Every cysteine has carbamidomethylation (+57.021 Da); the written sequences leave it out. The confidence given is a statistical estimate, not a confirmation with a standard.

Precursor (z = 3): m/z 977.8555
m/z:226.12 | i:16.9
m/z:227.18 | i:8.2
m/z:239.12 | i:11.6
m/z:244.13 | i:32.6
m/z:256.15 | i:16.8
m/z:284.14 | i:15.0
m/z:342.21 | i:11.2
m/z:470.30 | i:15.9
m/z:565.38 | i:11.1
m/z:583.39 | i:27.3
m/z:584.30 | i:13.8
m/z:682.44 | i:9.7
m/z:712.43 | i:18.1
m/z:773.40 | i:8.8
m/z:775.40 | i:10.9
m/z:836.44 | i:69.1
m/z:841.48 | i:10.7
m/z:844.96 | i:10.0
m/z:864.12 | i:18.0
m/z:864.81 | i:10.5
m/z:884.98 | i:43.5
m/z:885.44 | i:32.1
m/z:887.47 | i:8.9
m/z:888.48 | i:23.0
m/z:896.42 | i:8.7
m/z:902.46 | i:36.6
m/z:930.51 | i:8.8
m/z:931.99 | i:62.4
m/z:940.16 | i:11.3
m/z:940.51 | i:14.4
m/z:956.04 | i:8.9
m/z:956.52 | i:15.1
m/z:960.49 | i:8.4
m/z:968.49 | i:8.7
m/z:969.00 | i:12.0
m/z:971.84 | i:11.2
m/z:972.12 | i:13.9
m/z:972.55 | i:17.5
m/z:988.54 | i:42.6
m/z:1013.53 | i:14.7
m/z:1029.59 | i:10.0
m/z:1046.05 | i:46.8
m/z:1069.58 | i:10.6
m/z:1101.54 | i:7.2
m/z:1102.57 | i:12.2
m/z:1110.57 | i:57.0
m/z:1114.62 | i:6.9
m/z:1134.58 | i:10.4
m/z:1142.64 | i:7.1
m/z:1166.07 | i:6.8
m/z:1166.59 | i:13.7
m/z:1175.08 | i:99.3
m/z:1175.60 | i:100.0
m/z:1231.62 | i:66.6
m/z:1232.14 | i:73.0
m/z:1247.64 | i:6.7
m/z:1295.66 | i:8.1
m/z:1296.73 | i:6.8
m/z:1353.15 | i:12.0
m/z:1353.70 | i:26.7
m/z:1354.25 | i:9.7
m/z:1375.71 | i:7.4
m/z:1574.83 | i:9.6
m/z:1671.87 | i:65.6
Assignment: IIDKLEEDISSSMTNSTAASRPPVTLR
Reliability: 0.90
Other possibilities: -
Molecular formula: C123H211N35O45S
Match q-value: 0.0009
Cleavage: one end was not made by the enzyme
Residues whose order the peaks leave open: S12-A18, A19-R21, P22-R27
Peak assignments: TAA-H2O internal 226.12; b2 227.18; TAA internal 244.13; b3 342.21; b4 470.30; b5-H2O 565.38; b5 583.39; y6 682.44; b6 712.43; b14-NH3++ 773.40; y16-NH3++ 836.44; b7 841.48; y16++ 844.96; y24+++ 864.12; y17++ 888.48; y25+++ 902.46; y18++ 931.99; y26+++ 940.16; b8 956.52; b18++ 968.49; b18++ 13C 969.00; p-H2O+++ 971.84; y19++ 988.54; y20++ 1046.05; b9 1069.58; y21-H2O++ 1101.54; y21++ 1110.57; y22-H2O++ 1166.07; y22-NH3++ 1166.59; y22++ 1175.08; y23++ 1231.62; y24++ 1295.66; y25++ 1353.15; y16-NH3 1671.87

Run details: The biological source of the sample is Homo sapiens. The sample: strain: HK-2; material: cells. The digestion used trypsin. Instrument: Q Exactive; fragmentation: HCD.